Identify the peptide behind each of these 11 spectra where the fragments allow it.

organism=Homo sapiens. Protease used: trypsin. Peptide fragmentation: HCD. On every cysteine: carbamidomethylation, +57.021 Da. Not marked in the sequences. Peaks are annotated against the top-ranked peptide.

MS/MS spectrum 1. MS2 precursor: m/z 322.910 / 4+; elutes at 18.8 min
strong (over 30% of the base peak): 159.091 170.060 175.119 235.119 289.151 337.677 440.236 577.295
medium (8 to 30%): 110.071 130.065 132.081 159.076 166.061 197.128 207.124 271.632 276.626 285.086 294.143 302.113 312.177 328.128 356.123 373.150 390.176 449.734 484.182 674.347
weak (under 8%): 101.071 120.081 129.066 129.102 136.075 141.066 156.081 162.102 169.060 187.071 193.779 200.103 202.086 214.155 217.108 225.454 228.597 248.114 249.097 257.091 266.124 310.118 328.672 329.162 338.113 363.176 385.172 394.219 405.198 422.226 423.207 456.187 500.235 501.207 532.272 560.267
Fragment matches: {"y1 +R": 175.119, "y2 +H": 312.177, "y3 +Q": 440.236, "y4 +H": 577.295, "y4²⁺": 289.151, "y5 +P": 674.347, "y5²⁺": 337.677, "y5³⁺": 225.454, "y6²⁺ +I": 394.219, "b2 +WD": 302.113, "b3 +A": 373.150, "y3-H2O": 422.226, "y3-NH3": 423.207, "y4-NH3": 560.267, "y5-NH3²⁺": 329.162, "b4-H2O": 484.182, "internal-DA-CO": 159.076, "internal-DA": 187.071, "internal-PH-CO": 207.124, "internal-PH": 235.119, "internal-HQ": 266.124, "internal-PHQ": 363.176, "internal-PHQH": 500.235, "immonium Q": 101.071, "immonium H": 110.071, "immonium W": 159.091}
Candidate peptides:
* WDAQ[Deamidated]IPHQHR	toss-up, 60%
* WDAQIPHQHR selected as M+1	toss-up, 40%
Taxon: Homo sapiens

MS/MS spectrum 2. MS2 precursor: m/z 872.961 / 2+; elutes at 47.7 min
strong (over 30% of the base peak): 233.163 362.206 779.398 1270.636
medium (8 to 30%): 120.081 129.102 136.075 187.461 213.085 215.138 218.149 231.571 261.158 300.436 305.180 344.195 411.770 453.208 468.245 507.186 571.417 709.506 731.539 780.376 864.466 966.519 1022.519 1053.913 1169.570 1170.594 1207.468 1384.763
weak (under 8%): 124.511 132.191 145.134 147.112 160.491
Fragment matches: {"y1 +K": 147.112, "y2 +A": 218.149, "y3 +S": 305.180, "y4 +Y": 468.245, "y7 +PDV": 779.398, "y9 +KD": 1022.519, "y10 +F": 1169.570, "y11 +T": 1270.636, "b2 +FI": 261.158, "b3 +T": 362.206, "b8": 966.519, "y1-H2O": 129.102, "b3-H2O": 344.195, "a2": 233.163, "internal-DP": 213.085, "internal-IT": 215.138, "immonium F": 120.081, "immonium Y": 136.075}
Candidate peptides:
* FITLTFKDPDVYSAK	near certain, 99%
Theoretical neutral mass: 1743.9083 Da
Bonds covered: 10 of 14
Taxon: Homo sapiens
Order not fixed by the main ion series: F1-I2, K7-D8, P9-V11

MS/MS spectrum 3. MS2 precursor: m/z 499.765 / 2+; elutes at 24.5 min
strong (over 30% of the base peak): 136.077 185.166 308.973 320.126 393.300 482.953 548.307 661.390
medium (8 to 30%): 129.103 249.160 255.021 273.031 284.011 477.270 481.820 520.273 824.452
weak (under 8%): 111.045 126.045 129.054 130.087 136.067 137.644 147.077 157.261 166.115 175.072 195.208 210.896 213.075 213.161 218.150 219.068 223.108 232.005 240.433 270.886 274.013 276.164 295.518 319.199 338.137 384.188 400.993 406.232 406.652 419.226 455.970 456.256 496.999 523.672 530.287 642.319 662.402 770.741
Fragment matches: {"y2 +AK": 218.150, "y3 +T": 319.199, "y4 +S": 406.232, "y5 +A": 477.270, "y6 +A": 548.307, "y7 +I": 661.390, "y8 +Y": 824.452, "b2 +SS": 175.072, "b3 +Y": 338.137, "y1-H2O": 129.103, "y1-NH3": 130.087, "y6-H2O": 530.287, "b3-H2O": 320.126, "a2": 147.077, "immonium Y": 136.077}
Candidate peptides:
* SSYIAASTAK	near certain, 99%
Theoretical neutral mass: 997.5080 Da
Bonds covered: 7 of 9
Taxon: Homo sapiens
Order not fixed by the main ion series: A9-K10

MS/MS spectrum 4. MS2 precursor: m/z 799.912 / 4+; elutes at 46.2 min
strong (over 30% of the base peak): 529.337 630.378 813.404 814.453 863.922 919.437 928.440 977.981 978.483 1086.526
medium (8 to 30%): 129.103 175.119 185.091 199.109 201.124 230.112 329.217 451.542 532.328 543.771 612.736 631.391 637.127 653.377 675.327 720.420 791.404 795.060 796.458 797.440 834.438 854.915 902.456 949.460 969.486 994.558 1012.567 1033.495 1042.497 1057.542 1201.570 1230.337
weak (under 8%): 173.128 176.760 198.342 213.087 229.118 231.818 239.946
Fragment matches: {"y1 +R": 175.119, "y4 +PLF": 532.328, "y7 +NTS": 834.438, "y8 +D": 949.460, "y9 +H": 1086.526, "y9²⁺": 543.771, "y10 +D": 1201.570, "y14²⁺": 813.404, "y15²⁺ +T": 863.922, "y16²⁺ +E": 928.440, "y17²⁺ +V": 977.981, "b3 +KTV": 329.217, "b5 +SL": 529.337, "b6 +T": 630.378, "b8 +PS": 814.453, "b10 +PT": 1012.567, "y15-H2O²⁺": 854.915, "y16-H2O²⁺": 919.437, "y18-NH3²⁺": 1033.495, "b8-H2O": 796.458, "b8-NH3": 797.440, "b10-H2O": 994.558, "internal-TV-CO": 173.128, "internal-PS": 185.091, "internal-TP": 199.109, "internal-TV": 201.124, "internal-PD": 213.087, "internal-VE": 229.118, "internal-TQ": 230.112, "y17²⁺ M+1": 978.483}
Candidate peptides:
* KTVSLTPSPTTQVETPDLVDHDNTSPLFR selected as M+1	very likely, 90%
Theoretical neutral mass: 3194.6095 Da
Bonds covered: 15 of 28
Taxon: Homo sapiens
Order not fixed by the main ion series: K1-V3, S4-L5, P7-S8, P9-T10, T11-Q12, P16-V19, N23-S25, P26-F28

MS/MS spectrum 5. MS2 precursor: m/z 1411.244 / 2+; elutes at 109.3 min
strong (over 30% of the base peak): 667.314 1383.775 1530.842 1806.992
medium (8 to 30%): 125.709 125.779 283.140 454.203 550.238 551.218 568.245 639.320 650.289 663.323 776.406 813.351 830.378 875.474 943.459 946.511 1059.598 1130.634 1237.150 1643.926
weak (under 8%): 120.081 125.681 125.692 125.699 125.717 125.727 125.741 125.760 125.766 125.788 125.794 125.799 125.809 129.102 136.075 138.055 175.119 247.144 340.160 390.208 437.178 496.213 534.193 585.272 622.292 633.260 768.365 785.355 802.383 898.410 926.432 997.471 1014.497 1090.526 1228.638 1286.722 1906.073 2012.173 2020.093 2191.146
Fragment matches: {"y1 +R": 175.119, "y3 +NT": 390.208, "y4 +C": 550.238, "y5 +L": 663.323, "y6 +I": 776.406, "y7 +V": 875.474, "y8 +A": 946.511, "y9 +L": 1059.598, "y10 +A": 1130.634, "y12 +GV": 1286.722, "y13 +P": 1383.775, "y14 +F": 1530.842, "y15 +I": 1643.926, "y16 +Y": 1806.992, "y17 +V": 1906.073, "y18 +N": 2020.093, "y20 +GN": 2191.146, "y23²⁺ +PGQ": 1237.150, "b2 +VF": 247.144, "b10": 1014.497, "y23-NH3²⁺": 1228.638, "b9-NH3": 898.410, "b10-NH3": 997.471, "internal-PGQ": 283.140, "internal-PGQG": 340.160, "internal-PGQGN": 454.203, "internal-PGQGNN": 568.245, "immonium F": 120.081, "immonium Y": 136.075}
Candidate peptides:
* VFTPGQGNNVYIFPGVALAVILCNTR selected as M+1	very likely, 90%
Theoretical neutral mass: 2819.4793 Da
Bonds covered: 19 of 25
Taxon: Homo sapiens
Order not fixed by the main ion series: V1-F2, P4-Q6, G7-N8, G15-V16, N24-T25

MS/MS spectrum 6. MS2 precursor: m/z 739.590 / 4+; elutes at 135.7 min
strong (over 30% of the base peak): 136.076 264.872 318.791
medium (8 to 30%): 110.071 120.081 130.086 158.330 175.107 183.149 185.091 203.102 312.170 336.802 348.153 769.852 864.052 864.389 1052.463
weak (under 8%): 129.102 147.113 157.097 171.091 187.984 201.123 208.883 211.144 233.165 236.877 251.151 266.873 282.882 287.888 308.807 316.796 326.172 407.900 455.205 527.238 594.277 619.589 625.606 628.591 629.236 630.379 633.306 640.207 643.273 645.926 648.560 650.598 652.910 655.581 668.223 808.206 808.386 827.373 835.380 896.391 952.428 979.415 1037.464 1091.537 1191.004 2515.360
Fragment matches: {"y1 +K": 147.113, "y14²⁺": 769.852, "y15²⁺ +N[Deamidated]": 827.373, "y17²⁺ +IH": 952.428, "y23³⁺": 864.052, "b2 +TT": 203.102, "b9": 1052.463, "y1-H2O": 129.102, "y1-NH3": 130.086, "y2-NH3": 201.123, "b2-H2O": 185.091, "b3-H2O": 348.153, "a2": 175.107, "internal-PI-CO": 183.149, "internal-PI": 211.144, "internal-IH": 251.151, "internal-PID": 326.172, "immonium H": 110.071, "immonium F": 120.081, "immonium Y": 136.076, "y23³⁺ M+1": 864.389}
Candidate peptides:
* TTYPIDETMIHN[Deamidated]GPPHNSNFGYSYAK	toss-up, 50%
* TTYPIDETMIHNGPPHNSN[Deamidated]FGYSYAK	long shot, 5%

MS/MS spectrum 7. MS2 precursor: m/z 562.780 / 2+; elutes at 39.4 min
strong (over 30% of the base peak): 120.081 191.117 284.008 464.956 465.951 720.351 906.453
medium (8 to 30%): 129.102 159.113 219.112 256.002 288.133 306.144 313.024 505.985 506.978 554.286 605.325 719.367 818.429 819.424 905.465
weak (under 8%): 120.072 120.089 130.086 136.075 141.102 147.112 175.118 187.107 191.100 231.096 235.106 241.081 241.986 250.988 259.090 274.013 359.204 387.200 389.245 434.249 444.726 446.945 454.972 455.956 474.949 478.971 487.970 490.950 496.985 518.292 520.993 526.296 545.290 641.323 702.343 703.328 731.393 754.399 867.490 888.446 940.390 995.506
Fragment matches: {"y1 +R": 175.118, "y3 +LT": 389.245, "y4 +E": 518.292, "y5 +S": 605.325, "y6 +N[Deamidated]": 720.351, "y7 +V": 819.424, "y8 +S": 906.453, "b2 +AF": 219.112, "b3 +S": 306.144, "y6-H2O": 702.343, "y6-NH3": 703.328, "y8-H2O": 888.446, "y8-H2O²⁺": 444.726, "b3-H2O": 288.133, "b4-H2O": 387.200, "a2": 191.117, "internal-SV-CO": 159.113, "internal-SV": 187.107, "internal-FS": 235.106, "immonium F": 120.081}
Candidate peptides:
* AFSVN[Deamidated]SELTR	near certain, 99%
Theoretical neutral mass: 1123.5510 Da
Bonds covered: 7 of 9
Taxon: Homo sapiens
Order not fixed by the main ion series: A1-F2, L8-T9

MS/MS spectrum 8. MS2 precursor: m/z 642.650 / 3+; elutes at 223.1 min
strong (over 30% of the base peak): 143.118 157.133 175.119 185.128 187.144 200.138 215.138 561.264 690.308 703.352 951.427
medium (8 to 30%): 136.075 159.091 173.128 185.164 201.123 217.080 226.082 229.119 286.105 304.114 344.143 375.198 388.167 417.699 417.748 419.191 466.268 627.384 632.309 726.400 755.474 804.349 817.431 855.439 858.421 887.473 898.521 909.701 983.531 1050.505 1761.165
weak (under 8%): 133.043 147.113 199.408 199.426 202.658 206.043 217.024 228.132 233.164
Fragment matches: {"y1 +R": 175.119, "y3 +AQ[Deamidated]": 375.198, "y5 +GE": 561.264, "y6 +E": 690.308, "y7 +N": 804.349, "y8 +F": 951.427, "y9 +V": 1050.505, "b2 +TL": 215.138, "a2": 187.144}
Candidate peptides:
* TLVSTVGSMVFNEGEAQ[Deamidated]R	very likely, 90%
Theoretical neutral mass: 1924.9200 Da
Bonds covered: 8 of 17
Taxon: Homo sapiens
Order not fixed by the main ion series: T1-L2, V3-M9, G14-E15, A16-Q17

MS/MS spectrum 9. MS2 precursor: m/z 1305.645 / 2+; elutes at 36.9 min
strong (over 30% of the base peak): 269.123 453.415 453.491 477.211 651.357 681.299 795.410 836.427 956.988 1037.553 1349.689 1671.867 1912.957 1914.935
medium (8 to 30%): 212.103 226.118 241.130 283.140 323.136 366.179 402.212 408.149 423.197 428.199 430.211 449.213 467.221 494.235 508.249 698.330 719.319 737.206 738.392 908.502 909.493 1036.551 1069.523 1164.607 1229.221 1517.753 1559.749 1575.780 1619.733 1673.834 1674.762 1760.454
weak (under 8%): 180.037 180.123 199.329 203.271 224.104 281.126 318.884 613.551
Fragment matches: {"y7": 651.357, "y8 +S": 738.392, "y9 +G": 795.410, "y10 +I": 908.502, "y12 +GA": 1036.551, "y13 +Q": 1164.607, "y15 +GQ": 1349.689, "y17 +PA": 1517.753, "y19 +PG": 1671.867, "y19²⁺": 836.427, "y22 +PGS": 1912.957, "y22²⁺": 956.988, "y25²⁺ +PGA": 1069.523, "b8": 698.330, "b8-NH3": 681.299, "internal-NP": 212.103, "internal-PGA": 226.118, "internal-PGN": 269.123, "internal-GAPG": 283.140, "internal-PGNP": 366.179, "internal-PGNPG": 423.197, "internal-PGAPGS": 467.221, "internal-PGNPGA": 494.235, "internal-PGPAGQ": 508.249, "y12 M+1": 1037.553}
Candidate peptides:
* GFPGNPGAPGSPGPAGQQGAIGSPGPAGPR	very likely, 90%
Theoretical neutral mass: 2609.2735 Da
Bonds covered: 11 of 29
Taxon: Homo sapiens
Order not fixed by the main ion series: G1-N5, P6-A8, P9-S11, P12-G13, P14-A15, G16-Q17, G19-A20, P24-R30

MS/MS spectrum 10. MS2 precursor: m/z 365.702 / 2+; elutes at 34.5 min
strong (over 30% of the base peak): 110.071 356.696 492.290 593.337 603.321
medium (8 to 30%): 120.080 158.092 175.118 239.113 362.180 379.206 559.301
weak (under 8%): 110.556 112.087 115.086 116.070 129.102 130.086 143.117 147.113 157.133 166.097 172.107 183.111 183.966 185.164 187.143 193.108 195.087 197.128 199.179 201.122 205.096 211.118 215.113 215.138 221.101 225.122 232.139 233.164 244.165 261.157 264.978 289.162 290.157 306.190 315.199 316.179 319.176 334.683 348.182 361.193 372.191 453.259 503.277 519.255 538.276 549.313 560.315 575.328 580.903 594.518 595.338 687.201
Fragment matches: {"y1 +R": 175.118, "y2 +G": 232.139, "y3 +F": 379.206, "y4 +I": 492.290, "y5 +T": 593.337, "b2 +HT": 239.113, "y1-NH3": 158.092, "y2-NH3": 215.113, "y3-H2O": 361.193, "y3-NH3": 362.180, "y5-H2O": 575.328, "b2-H2O": 221.101, "b5-H2O": 538.276, "a2": 211.118, "p-H2O²⁺": 356.696, "internal-TI-CO": 187.143, "internal-TI-H2O": 197.128, "internal-FG": 205.096, "internal-TI": 215.138, "internal-IF-CO": 233.164, "internal-IF": 261.157, "immonium H": 110.071, "immonium R-NH3": 112.087, "immonium F": 120.080}
Candidate peptides:
* HTIFGR	near certain, 99%
Theoretical neutral mass: 729.3922 Da
Bonds covered: 5 of 5
Order not fixed by the main ion series: none

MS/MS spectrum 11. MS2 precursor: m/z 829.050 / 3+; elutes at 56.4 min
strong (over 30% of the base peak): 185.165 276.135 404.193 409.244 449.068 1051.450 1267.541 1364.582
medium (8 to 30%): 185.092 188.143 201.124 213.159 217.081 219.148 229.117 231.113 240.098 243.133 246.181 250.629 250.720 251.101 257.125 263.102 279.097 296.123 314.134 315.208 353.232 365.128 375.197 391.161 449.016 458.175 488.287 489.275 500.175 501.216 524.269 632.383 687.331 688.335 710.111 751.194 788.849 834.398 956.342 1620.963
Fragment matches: {"y2 +VK": 246.181, "y3 +Y": 409.244, "y4 +D": 524.269, "y5 +Y": 687.331, "y6 +F": 834.398, "y8 +GC": 1051.450, "y10 +SE": 1267.541, "y11 +P": 1364.582, "b2 +LV": 213.159, "b4 +FQ": 488.287, "a2": 185.165, "internal-EPS-H2O": 296.123, "internal-EPS": 314.134, "internal-GCF": 365.128, "internal-QFD": 391.161, "internal-FQQ": 404.193, "y5 M+1": 688.335}
Candidate peptides:
* LVFQQFDLEPSEGCFYDYVK selected as M+1	very likely, 85%
Theoretical neutral mass: 2483.1355 Da
Bonds covered: 10 of 19
Taxon: Homo sapiens
Order not fixed by the main ion series: L1-V2, F3-Q4, Q5-E9, S11-E12, G13-C14, V19-K20